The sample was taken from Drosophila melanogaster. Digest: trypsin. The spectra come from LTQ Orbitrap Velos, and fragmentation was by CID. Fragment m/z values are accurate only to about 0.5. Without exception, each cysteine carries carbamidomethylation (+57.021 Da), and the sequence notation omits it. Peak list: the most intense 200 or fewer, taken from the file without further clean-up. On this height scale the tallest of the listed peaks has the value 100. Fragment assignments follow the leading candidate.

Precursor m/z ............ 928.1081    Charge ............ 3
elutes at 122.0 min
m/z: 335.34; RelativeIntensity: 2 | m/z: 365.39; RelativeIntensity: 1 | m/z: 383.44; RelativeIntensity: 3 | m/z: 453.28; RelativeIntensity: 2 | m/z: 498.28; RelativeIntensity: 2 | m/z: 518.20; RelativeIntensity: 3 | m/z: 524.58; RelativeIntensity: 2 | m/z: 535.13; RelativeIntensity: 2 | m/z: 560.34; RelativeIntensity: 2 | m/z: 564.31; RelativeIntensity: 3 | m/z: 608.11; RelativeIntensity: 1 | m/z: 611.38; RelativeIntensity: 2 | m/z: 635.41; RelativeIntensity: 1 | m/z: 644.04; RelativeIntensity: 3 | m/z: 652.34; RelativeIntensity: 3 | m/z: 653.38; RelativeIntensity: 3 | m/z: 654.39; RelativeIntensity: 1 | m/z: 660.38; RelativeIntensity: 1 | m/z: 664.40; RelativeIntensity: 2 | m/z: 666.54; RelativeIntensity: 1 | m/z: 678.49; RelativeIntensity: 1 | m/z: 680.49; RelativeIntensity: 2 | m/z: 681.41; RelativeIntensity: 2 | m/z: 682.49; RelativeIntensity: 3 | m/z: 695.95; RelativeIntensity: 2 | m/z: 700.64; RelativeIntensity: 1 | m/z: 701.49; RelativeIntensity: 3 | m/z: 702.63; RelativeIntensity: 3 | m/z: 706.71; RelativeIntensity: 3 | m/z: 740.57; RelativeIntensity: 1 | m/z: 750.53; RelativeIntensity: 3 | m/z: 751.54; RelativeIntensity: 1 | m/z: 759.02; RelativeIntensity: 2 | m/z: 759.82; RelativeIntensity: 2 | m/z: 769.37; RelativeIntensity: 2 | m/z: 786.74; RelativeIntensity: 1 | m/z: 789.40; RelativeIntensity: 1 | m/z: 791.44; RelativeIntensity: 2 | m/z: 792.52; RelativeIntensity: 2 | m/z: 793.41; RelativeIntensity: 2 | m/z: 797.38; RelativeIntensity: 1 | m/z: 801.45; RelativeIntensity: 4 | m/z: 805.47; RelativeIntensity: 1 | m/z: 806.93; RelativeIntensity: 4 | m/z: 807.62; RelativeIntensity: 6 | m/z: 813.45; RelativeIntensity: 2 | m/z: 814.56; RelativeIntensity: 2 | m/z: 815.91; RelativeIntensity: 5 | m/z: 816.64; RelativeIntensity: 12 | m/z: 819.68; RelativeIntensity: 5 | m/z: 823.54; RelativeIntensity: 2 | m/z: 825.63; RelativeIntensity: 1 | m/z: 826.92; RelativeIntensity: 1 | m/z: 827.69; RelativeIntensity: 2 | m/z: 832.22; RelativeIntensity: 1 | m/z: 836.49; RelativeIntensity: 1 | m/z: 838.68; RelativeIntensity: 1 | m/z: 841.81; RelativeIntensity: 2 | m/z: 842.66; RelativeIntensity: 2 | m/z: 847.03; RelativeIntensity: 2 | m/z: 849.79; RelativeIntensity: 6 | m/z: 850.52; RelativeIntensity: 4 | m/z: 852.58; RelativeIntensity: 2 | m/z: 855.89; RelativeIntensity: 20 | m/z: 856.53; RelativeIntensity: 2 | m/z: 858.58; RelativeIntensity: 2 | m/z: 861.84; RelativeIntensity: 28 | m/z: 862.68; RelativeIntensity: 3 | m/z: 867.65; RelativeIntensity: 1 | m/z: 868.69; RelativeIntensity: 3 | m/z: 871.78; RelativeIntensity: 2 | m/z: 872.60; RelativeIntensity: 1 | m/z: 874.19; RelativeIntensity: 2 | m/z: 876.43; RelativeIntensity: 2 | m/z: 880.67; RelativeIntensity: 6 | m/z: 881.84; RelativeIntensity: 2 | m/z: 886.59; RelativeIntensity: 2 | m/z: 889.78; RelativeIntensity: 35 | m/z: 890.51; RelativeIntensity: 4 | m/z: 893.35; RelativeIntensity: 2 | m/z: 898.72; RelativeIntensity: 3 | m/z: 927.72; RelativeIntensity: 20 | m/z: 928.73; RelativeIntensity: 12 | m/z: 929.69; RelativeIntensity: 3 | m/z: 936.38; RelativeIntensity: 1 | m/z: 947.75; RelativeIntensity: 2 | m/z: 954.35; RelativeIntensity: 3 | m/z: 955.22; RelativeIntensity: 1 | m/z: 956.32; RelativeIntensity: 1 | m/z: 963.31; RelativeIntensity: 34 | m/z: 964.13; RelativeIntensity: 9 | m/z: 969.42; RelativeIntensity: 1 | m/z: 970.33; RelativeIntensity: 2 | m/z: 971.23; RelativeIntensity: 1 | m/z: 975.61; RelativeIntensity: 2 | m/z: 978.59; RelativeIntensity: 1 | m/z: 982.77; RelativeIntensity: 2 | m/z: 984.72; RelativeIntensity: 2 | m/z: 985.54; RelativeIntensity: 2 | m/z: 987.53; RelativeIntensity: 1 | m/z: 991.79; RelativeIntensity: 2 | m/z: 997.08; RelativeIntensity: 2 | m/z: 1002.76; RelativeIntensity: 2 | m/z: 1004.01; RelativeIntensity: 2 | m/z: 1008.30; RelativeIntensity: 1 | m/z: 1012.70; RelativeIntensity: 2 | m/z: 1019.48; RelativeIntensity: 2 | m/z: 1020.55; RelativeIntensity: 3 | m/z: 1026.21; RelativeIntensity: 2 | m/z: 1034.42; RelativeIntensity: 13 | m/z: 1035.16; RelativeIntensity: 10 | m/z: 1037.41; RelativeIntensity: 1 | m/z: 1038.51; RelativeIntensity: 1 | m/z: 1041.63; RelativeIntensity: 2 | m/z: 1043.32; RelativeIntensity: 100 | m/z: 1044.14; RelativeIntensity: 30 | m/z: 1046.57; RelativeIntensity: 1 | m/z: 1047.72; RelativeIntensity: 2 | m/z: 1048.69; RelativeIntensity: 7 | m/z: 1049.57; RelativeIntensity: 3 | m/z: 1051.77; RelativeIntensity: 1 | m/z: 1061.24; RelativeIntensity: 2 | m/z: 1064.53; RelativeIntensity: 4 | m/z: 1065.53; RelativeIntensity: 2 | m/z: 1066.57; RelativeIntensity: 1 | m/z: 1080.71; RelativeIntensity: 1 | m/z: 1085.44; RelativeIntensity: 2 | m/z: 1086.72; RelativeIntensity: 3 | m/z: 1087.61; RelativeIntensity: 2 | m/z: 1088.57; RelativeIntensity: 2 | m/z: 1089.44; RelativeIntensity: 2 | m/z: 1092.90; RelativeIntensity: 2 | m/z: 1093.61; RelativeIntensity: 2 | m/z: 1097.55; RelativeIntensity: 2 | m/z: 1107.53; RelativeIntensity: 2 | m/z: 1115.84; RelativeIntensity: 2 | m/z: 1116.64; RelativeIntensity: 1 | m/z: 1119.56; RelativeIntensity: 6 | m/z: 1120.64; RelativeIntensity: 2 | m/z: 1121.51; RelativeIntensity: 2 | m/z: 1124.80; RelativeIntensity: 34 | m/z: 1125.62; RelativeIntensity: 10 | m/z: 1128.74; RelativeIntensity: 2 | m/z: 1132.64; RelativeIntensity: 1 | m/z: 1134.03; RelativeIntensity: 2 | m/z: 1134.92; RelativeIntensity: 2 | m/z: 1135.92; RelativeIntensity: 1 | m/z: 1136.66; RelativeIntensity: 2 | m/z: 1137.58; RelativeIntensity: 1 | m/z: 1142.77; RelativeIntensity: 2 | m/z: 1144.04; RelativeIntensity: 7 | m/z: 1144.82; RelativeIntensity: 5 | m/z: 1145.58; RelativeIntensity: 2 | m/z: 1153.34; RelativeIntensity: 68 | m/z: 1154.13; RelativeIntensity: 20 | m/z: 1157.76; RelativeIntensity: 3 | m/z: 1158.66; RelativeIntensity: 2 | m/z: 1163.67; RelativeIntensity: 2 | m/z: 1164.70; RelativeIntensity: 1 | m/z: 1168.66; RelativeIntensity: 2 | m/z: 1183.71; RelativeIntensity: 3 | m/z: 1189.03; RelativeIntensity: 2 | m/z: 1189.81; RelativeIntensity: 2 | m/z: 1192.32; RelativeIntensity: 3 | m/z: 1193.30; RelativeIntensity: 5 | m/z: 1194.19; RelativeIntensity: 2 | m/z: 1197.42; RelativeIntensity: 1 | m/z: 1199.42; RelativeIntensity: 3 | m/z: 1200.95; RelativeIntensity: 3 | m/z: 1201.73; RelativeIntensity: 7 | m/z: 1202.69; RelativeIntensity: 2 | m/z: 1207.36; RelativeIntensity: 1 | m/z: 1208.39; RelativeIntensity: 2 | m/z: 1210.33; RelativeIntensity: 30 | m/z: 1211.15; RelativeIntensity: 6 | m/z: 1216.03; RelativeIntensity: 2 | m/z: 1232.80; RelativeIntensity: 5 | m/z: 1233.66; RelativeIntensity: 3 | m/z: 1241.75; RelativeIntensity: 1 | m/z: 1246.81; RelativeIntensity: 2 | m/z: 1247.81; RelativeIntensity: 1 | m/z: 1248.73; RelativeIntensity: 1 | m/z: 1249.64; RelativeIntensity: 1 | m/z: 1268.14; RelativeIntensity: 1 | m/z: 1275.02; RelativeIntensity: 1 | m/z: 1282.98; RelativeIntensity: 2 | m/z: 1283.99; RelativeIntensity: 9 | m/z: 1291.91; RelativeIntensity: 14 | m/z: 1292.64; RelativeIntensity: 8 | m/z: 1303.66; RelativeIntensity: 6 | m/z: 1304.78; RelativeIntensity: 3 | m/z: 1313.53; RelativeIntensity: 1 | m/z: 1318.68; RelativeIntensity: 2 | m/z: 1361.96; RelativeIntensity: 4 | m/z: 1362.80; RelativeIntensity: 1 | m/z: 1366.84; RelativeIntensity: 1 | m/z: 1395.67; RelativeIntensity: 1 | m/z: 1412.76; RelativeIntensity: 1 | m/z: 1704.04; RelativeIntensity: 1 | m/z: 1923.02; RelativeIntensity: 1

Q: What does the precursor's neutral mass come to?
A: 2781.302 Da, i.e. (m/z − 1.00728) × 3.

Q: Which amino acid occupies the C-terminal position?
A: K, that is, lysine.

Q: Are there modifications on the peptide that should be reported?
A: Negative.

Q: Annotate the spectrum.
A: y(3) +VHK 383.44 | y(4) +D 498.28 | y(6) +AL 682.49 | y(9) +TQH 1048.69 | y(10) +A 1119.56 | y(11) +L 1232.80 | y(12) +A 1303.66 | y(12)^2 652.34 | y(14)^2 +NV 759.02 | y(15)^2 +N 815.91 | y(16)^2 +F 889.78 | y(17)^2 +F 963.31 | y(18)^2 +C 1043.32 | y(19)^2 +Y 1124.80 | y(20)^2 +G 1153.34 | y(21)^2 +N 1210.33 | y(22)^2 +Y 1291.91 | y(22)^3 861.84 | b(5) 535.13 | b(19)^2 1086.72 | b(5)-NH3 518.20 | y(22)-NH3^3 or y(22)-H2O^3 855.89 | y(18)-H2O^2 or y(18)-NH3^2 1034.42 | y(9) 13C 1049.57 | y(10) 13C 1120.64 | y(11) 13C 1233.66 | y(12) 13C 1304.78

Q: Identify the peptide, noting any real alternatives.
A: AEYNGYCFFNNVALATQHALDVHK
Confidence: very strong

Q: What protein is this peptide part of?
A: Protein deacetylase HDAC6 (HDAC6, M9PJN5), residues 241 to 264; the same sequence is also encoded elsewhere (other genes: 1).

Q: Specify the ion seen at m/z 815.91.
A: The peak at m/z 815.91 comes from y(15)^2, that is, the last 15 residues (NNVALATQHALDVHK), charge 2+.

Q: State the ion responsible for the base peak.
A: The ion y(18)^2 gives the peak at m/z 1043.32; it corresponds to the last 18 residues (CFFNNVALATQHALDVHK), charge 2+.